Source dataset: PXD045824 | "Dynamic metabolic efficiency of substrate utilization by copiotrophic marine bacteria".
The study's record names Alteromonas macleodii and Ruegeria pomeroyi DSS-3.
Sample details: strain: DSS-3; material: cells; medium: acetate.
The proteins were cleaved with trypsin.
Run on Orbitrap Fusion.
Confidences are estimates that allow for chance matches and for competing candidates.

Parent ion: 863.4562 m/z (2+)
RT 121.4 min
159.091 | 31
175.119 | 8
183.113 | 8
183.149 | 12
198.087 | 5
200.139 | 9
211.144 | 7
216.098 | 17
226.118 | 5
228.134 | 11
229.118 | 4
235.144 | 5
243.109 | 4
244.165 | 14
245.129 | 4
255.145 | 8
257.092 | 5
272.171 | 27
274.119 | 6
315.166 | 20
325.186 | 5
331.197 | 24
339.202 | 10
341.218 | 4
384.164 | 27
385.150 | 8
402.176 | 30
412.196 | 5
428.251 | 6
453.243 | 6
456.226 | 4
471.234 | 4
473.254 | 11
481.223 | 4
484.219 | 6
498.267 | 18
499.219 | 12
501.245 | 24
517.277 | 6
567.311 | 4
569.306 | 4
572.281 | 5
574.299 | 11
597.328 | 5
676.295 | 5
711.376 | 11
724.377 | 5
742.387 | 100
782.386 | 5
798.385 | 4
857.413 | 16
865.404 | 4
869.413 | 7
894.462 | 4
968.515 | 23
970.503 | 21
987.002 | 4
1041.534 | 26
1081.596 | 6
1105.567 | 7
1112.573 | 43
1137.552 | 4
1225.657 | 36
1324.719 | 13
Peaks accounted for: [(244.165, "y(2)+ +PK"), (331.197, "y(3)+ +S"), (517.277, "y(4)+ +W"), (574.299, "y(5)+ +G"), (742.387, "y(7)+ +PA"), (857.413, "y(8)+ +D"), (970.503, "y(9)+ +L"), (1041.534, "y(10)+ +A"), (1112.573, "y(11)+ +A"), (1225.657, "y(12)+ +I"), (1324.719, "y(13)+ +V"), (274.119, "b(2)+ +WS"), (402.176, "b(3)+ +Q"), (501.245, "b(4)+ +V"), (724.377, "y(7)-H2O+"), (384.164, "b(3)-H2O+"), (385.150, "b(3)-NH3+"), (484.219, "b(4)-NH3+"), (473.254, "a(4)+"), (198.087, "int SQ-H2O"), (200.139, "int QV-CO"), (216.098, "int SQ"), (226.118, "int PAG"), (228.134, "int QV"), (229.118, "int LD"), (315.166, "int SQV"), (341.218, "int QVI"), (412.196, "int PAGW"), (428.251, "int SQVI"), (159.091, "imm(W)")]
Candidate: WSQVIAALDPAGWSPK (prob. 0.90)
Explained intensity: 68%; Bond coverage: 12 of 15; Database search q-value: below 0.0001; Protein: FAD binding domain protein (SPOA0093, Q5LLD5); Residues: 135-150; Protein's organism: Ruegeria pomeroyi